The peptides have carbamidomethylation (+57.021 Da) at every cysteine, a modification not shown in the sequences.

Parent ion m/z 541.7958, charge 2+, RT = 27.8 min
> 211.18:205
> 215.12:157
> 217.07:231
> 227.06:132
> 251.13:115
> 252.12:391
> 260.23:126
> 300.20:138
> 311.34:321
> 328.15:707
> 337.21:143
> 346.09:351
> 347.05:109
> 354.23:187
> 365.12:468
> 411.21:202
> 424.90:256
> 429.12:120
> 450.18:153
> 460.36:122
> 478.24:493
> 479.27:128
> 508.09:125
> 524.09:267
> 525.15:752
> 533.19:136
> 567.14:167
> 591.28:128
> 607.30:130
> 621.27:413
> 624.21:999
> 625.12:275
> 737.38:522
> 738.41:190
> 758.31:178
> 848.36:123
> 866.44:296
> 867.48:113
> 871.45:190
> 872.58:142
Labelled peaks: y(2) (260.23), y(6) (624.21), y(7) (737.38), y(8) (866.44), b(2) (217.07), b(3) (346.09), y(6)-17 (607.30), y(6) isotope (625.12), y(7) isotope (738.41), y(8) isotope (867.48)
Proposed peptide: DTEIGGHLIK - near certain, 99%
Calculated mass: 1081.5768 Da; Error: +0.3 ppm; Intensity explained: 31%; Bonds covered: 4 of 9; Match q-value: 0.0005; Protein: Putative cytochrome P450 YjiB (yjiB, O34374); Residues whose order the peaks leave open: D1-T2, G5-L8, I9-K10

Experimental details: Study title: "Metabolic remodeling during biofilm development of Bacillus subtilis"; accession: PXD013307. The sample comes from Bacillus subtilis subsp. subtilis NCIB 3610 = ATCC 6051 = DSM 10. Conditions of this sample: strain: NCIB 3610; material: pellicle biofilm cells; time: 28 h. Proteins were proteolysed with trypsin. Peptide fragmentation: HCD. Expect fragment mass errors of up to 0.5 m/z.